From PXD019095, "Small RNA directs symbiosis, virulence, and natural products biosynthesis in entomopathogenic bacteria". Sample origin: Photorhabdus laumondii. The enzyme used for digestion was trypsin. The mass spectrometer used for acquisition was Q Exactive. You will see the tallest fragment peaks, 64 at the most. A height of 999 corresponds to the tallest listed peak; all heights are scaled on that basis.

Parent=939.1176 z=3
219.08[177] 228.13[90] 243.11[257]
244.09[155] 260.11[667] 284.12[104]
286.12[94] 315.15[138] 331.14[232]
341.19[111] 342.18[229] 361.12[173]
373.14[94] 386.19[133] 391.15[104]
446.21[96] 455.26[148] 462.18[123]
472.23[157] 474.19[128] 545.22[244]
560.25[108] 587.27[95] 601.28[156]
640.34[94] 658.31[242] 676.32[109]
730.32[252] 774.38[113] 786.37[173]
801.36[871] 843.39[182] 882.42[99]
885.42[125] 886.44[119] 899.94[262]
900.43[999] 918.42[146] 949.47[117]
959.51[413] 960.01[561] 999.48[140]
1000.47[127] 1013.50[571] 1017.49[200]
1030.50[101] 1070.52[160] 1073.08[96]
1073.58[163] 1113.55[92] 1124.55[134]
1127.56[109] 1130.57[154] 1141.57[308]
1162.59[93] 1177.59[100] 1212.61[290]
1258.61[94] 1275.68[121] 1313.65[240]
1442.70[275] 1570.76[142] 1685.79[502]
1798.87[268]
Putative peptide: MGAMATINQVIDQETAQLVAEEMGHK [very strong, 99%]
Modified residues: none
Formula: C117H195N33O41S3
Calculated monoisotopic mass: 2814.3350 Da
Error: -1.4 ppm
Intensity explained: 74%
Backbone bonds with an ion: 19 of 25
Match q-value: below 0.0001
Precursor neutral mass: 2814.331 Da
Residues whose order the peaks leave open: M1-A3, T6-I7, N8-Q9, G24-K26
Interpreted peaks:
m/z 341.19: y3
m/z 472.23: y4
m/z 601.28: y5
m/z 730.32: y6
m/z 801.36: y7
m/z 900.43: y8
m/z 1013.50: y9
m/z 1141.57: y10
m/z 1212.61: y11
m/z 1313.65: y12
m/z 1442.70: y13
m/z 1570.76: y14
m/z 1685.79: y15
m/z 843.39: y15^2+
m/z 1798.87: y16
m/z 899.94: y16^2+
m/z 949.47: y17^2+
m/z 1070.52: y19^2+
m/z 1177.59: y21^2+
m/z 260.11: b3
m/z 391.15: b4
m/z 462.18: b5
m/z 676.32: b7
m/z 918.42: b9
m/z 1017.49: b10
m/z 1130.57: b11
m/z 882.42: y8-H2O
m/z 1124.55: y10-NH3
m/z 373.14: b4-H2O
m/z 545.22: b6-H2O
m/z 658.31: b7-H2O
m/z 999.48: b10-H2O
m/z 1000.47: b10-NH3
m/z 1113.55: b11-NH3
m/z 228.13: internal IN
m/z 243.11: internal NQ
m/z 244.09: internal DQ
m/z 331.14: internal GAMA
m/z 342.18: internal NQV
m/z 455.26: internal INQV
m/z 474.19: internal DQET